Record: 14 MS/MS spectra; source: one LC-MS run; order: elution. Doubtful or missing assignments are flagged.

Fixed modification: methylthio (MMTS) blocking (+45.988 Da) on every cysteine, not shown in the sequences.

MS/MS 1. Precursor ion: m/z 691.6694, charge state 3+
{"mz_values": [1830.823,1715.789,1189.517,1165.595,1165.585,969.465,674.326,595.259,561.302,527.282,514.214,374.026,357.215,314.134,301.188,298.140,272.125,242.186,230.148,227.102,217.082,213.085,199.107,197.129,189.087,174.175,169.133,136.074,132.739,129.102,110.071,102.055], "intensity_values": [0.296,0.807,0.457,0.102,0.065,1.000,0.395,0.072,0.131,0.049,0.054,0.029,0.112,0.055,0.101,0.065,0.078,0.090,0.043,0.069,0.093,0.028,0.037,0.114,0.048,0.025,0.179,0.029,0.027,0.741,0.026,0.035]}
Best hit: IKDPEATKPDDWDEREK isolated at M+1
Match probability: 90%
Formula: C89H138N24O33; Monoisotopic mass: 2070.9858 Da; Share of listed intensity explained: 54%; Residues whose order the peaks leave open: I1-K2, P4-K8, P9-D13, E14-K17
Explained peaks:
- 1715.789: y14
- 129.102: y1-H2O
- 1189.517: y9
- 1830.823: y15
- 561.302: y4
- 357.215: b3
- 301.188: ATK internal
- 242.186: b2
- 595.259: y9^2+
- 298.140: PEA internal
- 527.282: PEATK internal
- 102.055: immonium E

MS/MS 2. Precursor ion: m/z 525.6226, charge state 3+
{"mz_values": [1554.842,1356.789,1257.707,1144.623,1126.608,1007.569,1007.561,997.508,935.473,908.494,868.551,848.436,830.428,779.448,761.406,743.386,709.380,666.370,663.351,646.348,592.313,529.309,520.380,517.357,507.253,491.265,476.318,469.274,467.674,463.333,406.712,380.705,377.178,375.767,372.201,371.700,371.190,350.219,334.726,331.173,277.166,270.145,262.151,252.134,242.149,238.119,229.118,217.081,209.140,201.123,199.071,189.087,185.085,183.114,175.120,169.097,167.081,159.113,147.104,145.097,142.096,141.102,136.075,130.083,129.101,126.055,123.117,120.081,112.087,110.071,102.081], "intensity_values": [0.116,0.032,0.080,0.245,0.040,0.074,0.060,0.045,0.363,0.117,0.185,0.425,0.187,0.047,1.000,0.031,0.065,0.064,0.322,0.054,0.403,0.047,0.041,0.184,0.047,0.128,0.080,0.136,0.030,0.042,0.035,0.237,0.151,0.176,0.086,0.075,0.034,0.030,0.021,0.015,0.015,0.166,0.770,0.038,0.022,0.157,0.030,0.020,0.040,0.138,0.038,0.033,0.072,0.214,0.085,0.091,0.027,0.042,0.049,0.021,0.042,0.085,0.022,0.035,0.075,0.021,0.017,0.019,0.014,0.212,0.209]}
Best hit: ESVIHVELHRPEK isolated at M+2
Match probability: 99%
Formula: C69H113N21O21; Monoisotopic mass: 1571.8420 Da; Share of listed intensity explained: 18%; Residues whose order the peaks leave open: E1-S2, R10-K13
Explained peaks:
- 592.313: b10-NH3^2+
- 1144.623: y9
- 110.071: immonium H
- 908.494: y7
- 1257.707: y10
- 129.101: y1-H2O
- 666.370: y5
- 1007.561: y8
- 779.448: y6
- 529.309: y4
- 1126.608: y9-H2O
- 199.071: b2-H2O
- 189.087: a2
- 217.081: b2
- 112.087: immonium R-NH3

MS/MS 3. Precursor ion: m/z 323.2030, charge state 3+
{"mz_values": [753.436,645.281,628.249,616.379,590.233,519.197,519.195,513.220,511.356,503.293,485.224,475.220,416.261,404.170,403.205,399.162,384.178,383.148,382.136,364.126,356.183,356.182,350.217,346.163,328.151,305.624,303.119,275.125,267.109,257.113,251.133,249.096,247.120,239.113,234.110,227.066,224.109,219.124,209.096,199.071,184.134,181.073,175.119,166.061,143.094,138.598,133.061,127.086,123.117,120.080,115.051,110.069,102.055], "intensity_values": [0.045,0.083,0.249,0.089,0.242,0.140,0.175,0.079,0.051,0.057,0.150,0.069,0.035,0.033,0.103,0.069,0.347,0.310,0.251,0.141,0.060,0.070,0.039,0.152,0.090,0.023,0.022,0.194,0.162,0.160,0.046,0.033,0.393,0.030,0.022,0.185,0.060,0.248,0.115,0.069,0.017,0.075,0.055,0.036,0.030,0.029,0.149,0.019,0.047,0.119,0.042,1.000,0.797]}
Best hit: LVHLSGALR isolated at M+2
Match probability: 75%
Explained peaks:
- 110.069: immonium H
- 616.379: y6
- 503.293: y5
- 175.119: y1
- 753.436: y7
- 350.217: b3
- 416.261: y4

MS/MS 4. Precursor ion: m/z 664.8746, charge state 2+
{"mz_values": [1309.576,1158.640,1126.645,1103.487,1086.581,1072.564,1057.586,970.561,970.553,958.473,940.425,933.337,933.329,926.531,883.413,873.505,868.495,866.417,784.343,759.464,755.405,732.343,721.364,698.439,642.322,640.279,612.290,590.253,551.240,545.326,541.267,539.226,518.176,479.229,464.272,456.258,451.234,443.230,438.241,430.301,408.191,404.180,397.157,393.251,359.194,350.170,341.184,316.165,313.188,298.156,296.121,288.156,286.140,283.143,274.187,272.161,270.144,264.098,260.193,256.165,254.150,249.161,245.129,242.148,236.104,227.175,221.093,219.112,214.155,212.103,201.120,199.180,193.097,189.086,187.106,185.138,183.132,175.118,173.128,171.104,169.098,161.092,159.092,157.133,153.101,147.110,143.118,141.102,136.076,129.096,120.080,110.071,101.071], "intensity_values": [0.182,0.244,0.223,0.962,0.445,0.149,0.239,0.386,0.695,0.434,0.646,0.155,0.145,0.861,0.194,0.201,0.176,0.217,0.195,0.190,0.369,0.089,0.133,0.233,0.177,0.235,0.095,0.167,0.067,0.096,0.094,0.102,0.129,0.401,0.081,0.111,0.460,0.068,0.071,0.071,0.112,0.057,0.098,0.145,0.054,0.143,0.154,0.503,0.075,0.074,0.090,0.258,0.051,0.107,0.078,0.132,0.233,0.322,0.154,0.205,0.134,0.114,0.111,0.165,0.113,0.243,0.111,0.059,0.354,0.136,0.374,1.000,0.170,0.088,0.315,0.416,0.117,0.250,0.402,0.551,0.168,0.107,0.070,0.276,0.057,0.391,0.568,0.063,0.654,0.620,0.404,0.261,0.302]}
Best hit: AVTSPNTIDAVIK
Match probability: 90%
Formula: C58H101N15O20; Monoisotopic mass: 1327.7347 Da; Mass error: -0.1 ppm; Share of listed intensity explained: 14%; Residues whose order the peaks leave open: A1-V2, T7-I8, A10-V11, I12-K13
Explained peaks:
- 970.553: y9
- 143.118: a2
- 1158.640: y11
- 1057.586: y10
- 873.505: y8
- 759.464: y7
- 341.184: b4-H2O
- 260.193: y2
- 254.150: b3-H2O
- 272.161: b3
- 545.326: y5
- 438.241: b5-H2O
- 430.301: y4
- 153.101: b2-H2O
- 359.194: b4

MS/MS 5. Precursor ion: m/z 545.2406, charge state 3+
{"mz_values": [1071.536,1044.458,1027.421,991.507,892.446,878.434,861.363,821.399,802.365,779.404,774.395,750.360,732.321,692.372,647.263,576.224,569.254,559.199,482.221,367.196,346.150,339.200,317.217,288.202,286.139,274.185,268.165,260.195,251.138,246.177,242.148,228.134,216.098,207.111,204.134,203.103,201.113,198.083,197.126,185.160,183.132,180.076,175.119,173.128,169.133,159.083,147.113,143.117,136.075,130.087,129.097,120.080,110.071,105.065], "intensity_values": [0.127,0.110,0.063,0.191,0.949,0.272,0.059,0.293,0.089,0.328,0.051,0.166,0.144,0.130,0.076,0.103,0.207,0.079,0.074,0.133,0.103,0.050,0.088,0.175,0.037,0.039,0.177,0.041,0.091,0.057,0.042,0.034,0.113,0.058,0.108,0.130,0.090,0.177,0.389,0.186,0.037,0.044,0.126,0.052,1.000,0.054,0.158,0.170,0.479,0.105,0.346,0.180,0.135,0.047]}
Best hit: GILHCTTEYSDYGK isolated at M+1
Match probability: 98%
Formula: C70H105N17O24S2; Monoisotopic mass: 1631.6960 Da; Share of listed intensity explained: 20%; Residues whose order the peaks leave open: G1-T7
Explained peaks:
- 136.075: immonium Y
- 569.254: y5
- 143.117: a2
- 147.113: y1
- 732.321: y6
- 110.071: immonium H
- 367.196: y3
- 204.134: y2
- 130.087: y1-NH3
- 482.221: y4
- 861.363: y7

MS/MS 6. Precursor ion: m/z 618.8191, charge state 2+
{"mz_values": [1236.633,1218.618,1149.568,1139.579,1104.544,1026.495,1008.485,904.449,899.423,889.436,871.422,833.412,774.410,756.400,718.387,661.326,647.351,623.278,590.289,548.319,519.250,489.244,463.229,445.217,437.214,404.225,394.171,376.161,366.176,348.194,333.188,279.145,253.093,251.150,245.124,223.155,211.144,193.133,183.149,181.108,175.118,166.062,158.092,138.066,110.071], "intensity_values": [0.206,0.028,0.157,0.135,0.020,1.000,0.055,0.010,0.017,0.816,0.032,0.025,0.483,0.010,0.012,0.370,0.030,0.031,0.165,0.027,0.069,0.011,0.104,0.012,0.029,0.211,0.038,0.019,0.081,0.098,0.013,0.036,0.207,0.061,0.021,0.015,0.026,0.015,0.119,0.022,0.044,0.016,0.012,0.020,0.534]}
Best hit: PLHDLAADAASR
Match probability: 99%
Formula: C52H85N17O18; Monoisotopic mass: 1235.6258 Da; Mass error: -1.8 ppm; Share of listed intensity explained: 90%; Residues whose order the peaks leave open: A10-S11
Explained peaks:
- 1026.495: y10
- 889.436: y9
- 110.071: immonium H
- 774.410: y8
- 661.326: y7
- 404.225: y4
- 253.093: HD internal
- 1236.633: p
- 590.289: y6
- 1139.579: y11
- 183.149: a2
- 463.229: b4
- 366.176: LHD internal
- 519.250: y5
- 251.150: LH internal
- 1008.485: y10-H2O
- 175.118: y1
- 871.422: y9-H2O
- 647.351: b6
- 437.214: HDLA internal
- 211.144: b2
- 833.412: b8
- 245.124: y2-NH3
- 223.155: LH-CO internal
- 193.133: b2-H2O
- 333.188: y3
- 718.387: b7
- 158.092: y1-NH3
- 445.217: y9^2+
- 756.400: y8-H2O
- 904.449: b9

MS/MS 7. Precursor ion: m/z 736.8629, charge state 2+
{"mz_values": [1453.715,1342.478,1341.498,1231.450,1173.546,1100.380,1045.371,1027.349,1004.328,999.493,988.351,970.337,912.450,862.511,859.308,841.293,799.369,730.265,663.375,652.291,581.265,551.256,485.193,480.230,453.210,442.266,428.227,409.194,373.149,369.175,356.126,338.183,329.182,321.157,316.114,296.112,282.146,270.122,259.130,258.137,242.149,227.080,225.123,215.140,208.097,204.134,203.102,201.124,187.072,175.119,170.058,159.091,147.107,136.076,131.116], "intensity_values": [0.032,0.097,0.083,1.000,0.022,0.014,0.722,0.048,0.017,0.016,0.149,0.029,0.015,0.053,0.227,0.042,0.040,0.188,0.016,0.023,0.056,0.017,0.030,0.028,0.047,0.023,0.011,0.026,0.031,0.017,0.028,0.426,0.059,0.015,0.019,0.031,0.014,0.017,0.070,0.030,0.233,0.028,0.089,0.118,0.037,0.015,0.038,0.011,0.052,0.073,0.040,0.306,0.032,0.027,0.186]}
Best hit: QGLSSSIFTTDMGK isolated at M+1
Match probability: 85%
Close rivals: QLGSSSIFTTDMGK isolated at M+1 (confidence 5%)
Formula: C62H102N16O23S; Monoisotopic mass: 1470.7024 Da; Share of listed intensity explained: 3%; Residues whose order the peaks leave open: Q1-L3, T10-M12, G13-K14
Explained peaks (first sequence):
- 799.369: y7
- 652.291: y6
- 1173.546: y11
- 551.256: y5
- 369.175: b4-NH3
- 999.493: y9
- 204.134: y2
- 912.450: y8
- 282.146: b3-NH3

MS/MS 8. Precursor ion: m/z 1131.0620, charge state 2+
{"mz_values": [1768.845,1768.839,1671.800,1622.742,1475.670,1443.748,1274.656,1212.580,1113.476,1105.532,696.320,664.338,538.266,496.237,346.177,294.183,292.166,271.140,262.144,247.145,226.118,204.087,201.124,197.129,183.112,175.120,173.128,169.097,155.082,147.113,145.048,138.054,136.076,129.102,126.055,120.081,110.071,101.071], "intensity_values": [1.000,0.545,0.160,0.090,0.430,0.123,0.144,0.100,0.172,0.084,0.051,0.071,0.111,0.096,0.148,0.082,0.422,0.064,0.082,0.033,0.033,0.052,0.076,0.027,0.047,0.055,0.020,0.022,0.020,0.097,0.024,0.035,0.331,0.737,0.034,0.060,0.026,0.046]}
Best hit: VTYKPPVPTGDVYFAESFDK isolated at M+1
Match probability: 90%
Formula: C107H154N22O32; Monoisotopic mass: 2259.1100 Da; Share of listed intensity explained: 69%; Residues whose order the peaks leave open: V1-T2, Y3-K4, P6-V7, P8-D11, V12-F14, A15-E16, S17-F18
Explained peaks:
- 1768.845: y16
- 129.102: y1-H2O
- 1475.670: y13
- 292.166: YK internal
- 136.076: immonium Y
- 1671.800: y15
- 346.177: b3-H2O
- 147.113: y1
- 496.237: y4
- 1105.532: y9
- 294.183: PPV internal
- 262.144: y2
- 201.124: b2
- 120.081: immonium F
- 696.320: y6
- 183.112: b2-H2O
- 197.129: PV internal
- 173.128: a2

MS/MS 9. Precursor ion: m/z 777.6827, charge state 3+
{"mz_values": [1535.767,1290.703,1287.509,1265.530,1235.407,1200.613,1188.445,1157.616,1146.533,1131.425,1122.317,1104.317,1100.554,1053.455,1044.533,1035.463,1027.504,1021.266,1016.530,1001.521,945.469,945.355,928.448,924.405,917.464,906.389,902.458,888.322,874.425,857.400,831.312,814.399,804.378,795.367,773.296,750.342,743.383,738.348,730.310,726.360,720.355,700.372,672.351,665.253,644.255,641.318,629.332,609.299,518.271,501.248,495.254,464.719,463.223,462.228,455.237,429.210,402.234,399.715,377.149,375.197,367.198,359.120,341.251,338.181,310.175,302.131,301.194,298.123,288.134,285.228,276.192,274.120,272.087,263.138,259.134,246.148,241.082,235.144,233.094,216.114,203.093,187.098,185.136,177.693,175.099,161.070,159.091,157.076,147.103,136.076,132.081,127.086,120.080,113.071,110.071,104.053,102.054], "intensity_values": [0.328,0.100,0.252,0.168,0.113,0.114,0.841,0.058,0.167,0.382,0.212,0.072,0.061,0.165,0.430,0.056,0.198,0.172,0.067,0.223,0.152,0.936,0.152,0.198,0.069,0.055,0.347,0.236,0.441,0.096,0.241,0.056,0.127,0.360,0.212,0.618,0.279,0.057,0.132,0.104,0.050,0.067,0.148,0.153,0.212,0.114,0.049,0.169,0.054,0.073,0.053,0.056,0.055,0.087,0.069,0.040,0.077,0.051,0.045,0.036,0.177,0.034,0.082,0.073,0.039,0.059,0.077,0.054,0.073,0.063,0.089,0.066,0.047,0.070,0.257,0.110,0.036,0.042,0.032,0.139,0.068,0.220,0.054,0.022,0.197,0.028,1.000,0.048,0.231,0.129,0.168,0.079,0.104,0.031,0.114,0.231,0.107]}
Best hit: LSHYK(+43.01)AMAVVGWGDECQGYK
Match probability: 90%
Formula: C102H151N27O30S3; Monoisotopic mass: 2330.0282 Da; Mass error: -0.8 ppm; Share of listed intensity explained: 49%; Residues whose order the peaks leave open: L1-H3, Y19-K20
Explained peaks:
- 159.091: immonium W
- 945.355: y8
- 1188.445: y10
- 874.425: b7
- 1044.533: b9
- 1131.425: y9
- 743.383: b6
- 1287.509: y11
- 888.322: y7
- 104.053: immonium M
- 773.296: y6
- 644.255: y5
- 1027.504: b9-NH3
- 367.198: y3
- 945.469: b8
- 928.448: b8-NH3
- 672.351: b5
- 136.076: immonium Y
- 1200.613: b11
- 110.071: immonium H
- 102.054: immonium E
- 726.360: b6-NH3
- 857.400: b7-NH3
- 338.181: b3
- 501.248: b4
- 917.464: a8
- 1016.530: a9
- 274.120: AMA internal
- 464.719: b8-NH3^2+
- 495.254: y4
- 429.210: b7-NH3^2+
- 310.175: y2

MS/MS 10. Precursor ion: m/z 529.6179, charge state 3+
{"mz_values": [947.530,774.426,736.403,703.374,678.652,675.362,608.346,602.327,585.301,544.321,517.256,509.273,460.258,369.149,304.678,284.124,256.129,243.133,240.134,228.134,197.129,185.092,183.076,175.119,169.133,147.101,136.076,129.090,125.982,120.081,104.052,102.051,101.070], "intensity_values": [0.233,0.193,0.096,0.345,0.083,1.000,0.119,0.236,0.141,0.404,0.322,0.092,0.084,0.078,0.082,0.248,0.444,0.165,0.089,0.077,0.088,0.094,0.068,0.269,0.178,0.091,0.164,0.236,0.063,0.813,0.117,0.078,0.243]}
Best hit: VPPSINQFTQALDR isolated at M+1
Match probability: 90%
Formula: C70H112N20O22; Monoisotopic mass: 1584.8260 Da; Share of listed intensity explained: 37%; Residues whose order the peaks leave open: V1-P2, P3-N6, Q10-D13
Explained peaks:
- 120.081: immonium F
- 703.374: y6
- 175.119: y1
- 101.070: immonium Q
- 602.327: y5
- 169.133: a2
- 585.301: y5-NH3
- 608.346: b6
- 736.403: b7
- 509.273: PPSIN internal
- 197.129: b2

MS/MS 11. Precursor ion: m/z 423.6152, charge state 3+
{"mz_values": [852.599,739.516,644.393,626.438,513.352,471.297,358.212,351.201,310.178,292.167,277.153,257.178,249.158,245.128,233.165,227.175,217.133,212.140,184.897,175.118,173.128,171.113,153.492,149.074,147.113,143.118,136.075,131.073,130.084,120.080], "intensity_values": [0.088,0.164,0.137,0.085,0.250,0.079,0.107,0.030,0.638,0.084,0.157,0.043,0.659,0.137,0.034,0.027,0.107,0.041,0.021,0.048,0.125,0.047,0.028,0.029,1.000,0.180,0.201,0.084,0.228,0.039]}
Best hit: AVPFIIIPLKR isolated at M+2
Match probability: 99%
Formula: C63H107N15O12; Monoisotopic mass: 1265.8224 Da; Share of listed intensity explained: 19%; Residues whose order the peaks leave open: A1-V2, P3-F4, P8-K10
Explained peaks:
- 513.352: y4
- 143.118: a2
- 739.516: y6
- 852.599: y7
- 626.438: y5
- 175.118: y1
- 171.113: b2
- 257.178: y4^2+
- 120.080: immonium F

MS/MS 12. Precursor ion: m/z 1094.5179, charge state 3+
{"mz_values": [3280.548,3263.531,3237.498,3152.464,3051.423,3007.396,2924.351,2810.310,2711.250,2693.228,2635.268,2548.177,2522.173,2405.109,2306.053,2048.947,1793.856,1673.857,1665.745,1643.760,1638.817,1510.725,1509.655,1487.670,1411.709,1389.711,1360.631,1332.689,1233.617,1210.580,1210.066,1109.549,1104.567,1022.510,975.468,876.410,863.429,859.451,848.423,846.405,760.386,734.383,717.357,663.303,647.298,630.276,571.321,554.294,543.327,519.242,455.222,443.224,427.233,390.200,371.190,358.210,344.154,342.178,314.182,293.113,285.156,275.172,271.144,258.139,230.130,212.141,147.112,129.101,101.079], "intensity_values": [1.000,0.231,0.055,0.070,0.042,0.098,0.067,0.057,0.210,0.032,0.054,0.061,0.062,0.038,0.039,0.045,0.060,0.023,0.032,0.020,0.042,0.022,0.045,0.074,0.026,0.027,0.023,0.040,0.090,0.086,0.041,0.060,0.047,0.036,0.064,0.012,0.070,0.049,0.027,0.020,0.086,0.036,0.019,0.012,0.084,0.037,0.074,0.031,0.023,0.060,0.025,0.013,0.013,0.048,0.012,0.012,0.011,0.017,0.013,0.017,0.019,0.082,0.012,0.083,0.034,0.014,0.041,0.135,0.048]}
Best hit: no reliable match

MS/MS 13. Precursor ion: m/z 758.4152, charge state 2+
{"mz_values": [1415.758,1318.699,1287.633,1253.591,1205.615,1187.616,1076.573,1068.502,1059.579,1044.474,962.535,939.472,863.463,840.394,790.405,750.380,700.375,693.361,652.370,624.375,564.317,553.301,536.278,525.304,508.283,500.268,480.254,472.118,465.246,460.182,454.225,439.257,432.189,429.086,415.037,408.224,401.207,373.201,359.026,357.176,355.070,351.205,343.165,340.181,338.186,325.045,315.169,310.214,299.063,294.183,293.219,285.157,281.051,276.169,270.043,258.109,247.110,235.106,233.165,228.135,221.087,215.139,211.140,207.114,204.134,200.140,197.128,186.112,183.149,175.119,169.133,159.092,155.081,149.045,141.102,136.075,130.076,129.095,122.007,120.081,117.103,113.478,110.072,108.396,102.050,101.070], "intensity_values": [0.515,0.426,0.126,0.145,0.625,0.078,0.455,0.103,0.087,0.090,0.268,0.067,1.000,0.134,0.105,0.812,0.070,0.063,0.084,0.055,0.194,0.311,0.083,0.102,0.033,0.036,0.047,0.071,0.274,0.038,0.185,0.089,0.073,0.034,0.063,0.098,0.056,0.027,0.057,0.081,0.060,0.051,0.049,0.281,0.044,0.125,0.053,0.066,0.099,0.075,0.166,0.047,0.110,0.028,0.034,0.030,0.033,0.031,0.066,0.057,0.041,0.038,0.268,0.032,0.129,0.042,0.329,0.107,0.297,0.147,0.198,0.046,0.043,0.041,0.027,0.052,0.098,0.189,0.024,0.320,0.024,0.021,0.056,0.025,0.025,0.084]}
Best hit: VPLENVLGEVGGGFK isolated at M+1
Match probability: 50%
Close rivals: VPIENVIGEVGGGFK isolated at M+1 (confidence 50%)
Explained peaks (first sequence):
- 863.463: y9
- 750.380: y8
- 1205.615: y12
- 1415.758: y14
- 1076.573: y11
- 1318.699: y13
- 197.128: b2
- 120.081: immonium F
- 553.301: b5
- 465.246: y5
- 962.535: y10
- 169.133: a2
- 564.317: y6
- 525.304: a5
- 408.224: y4
- 439.257: b4
- 652.370: b6
- 536.278: b5-NH3
- 357.176: LEN internal
- 1187.616: y12-H2O
- 294.183: y2
- 310.214: b3
- 693.361: y7
- 624.375: a6
- 351.205: y3
- 343.165: ENV internal
- 276.169: y2-H2O

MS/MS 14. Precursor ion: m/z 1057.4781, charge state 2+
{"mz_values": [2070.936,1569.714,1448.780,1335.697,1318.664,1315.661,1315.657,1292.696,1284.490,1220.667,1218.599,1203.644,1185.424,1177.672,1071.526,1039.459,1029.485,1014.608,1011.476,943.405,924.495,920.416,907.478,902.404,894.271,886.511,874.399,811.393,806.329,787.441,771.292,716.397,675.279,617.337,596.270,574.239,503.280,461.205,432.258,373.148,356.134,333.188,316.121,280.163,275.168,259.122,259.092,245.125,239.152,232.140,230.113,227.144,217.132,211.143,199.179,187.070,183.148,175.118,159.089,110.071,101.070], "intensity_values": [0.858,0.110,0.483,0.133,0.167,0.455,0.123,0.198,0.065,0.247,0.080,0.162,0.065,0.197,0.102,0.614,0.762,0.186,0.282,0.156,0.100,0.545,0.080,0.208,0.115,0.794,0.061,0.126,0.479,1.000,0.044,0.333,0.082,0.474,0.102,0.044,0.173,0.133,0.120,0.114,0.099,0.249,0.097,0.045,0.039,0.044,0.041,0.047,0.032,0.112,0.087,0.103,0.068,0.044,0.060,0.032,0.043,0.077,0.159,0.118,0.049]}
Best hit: WGEECQDYK(+43.01)VAVNAVTGR
Match probability: 30%
Explained peaks:
- 787.441: y8
- 886.511: y9
- 806.329: b13^2+
- 617.337: y6
- 716.397: y7
- 333.188: y3
- 1220.667: y11
- 1318.664: y12-NH3
- 1203.644: y11-NH3
- 159.089: immonium W
- 1335.697: y12
- 432.258: y4
- 894.271: b7
- 373.148: b3
- 232.140: y2
- 175.118: y1
- 101.070: immonium Q

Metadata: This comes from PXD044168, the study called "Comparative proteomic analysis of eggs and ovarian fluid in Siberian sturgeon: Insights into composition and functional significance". This one is from Acipenser baerii. The protein sample was treated with trypsin for digestion. Instrument: Orbitrap Exploris 480.